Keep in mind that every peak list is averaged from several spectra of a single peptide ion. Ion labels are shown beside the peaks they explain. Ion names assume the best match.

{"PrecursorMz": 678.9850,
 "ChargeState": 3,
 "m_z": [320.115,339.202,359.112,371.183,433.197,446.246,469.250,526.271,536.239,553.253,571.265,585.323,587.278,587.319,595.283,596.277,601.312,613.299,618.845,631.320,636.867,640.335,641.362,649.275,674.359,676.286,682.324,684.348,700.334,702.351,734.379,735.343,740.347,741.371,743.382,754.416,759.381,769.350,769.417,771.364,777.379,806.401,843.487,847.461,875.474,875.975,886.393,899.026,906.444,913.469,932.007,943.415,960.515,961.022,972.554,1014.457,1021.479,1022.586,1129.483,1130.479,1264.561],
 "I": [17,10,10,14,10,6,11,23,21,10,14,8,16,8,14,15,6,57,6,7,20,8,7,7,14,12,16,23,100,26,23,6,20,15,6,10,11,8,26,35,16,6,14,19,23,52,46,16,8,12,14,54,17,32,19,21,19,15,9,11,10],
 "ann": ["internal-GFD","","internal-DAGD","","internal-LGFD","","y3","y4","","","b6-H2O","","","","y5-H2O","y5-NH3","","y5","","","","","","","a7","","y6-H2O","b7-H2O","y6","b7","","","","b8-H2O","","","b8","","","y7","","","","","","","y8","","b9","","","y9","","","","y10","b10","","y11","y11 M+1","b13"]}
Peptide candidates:
#1 ATSLSELGFDAGDASSGFFR - 99%
PTMs: none
Monoisotopic mass: 2033.9330 Da
Share of listed intensity explained: 53%
Bond coverage: 11 of 19
Species: Zea mays

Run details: Sample: Zea mays. How were the ions fragmented? By CID.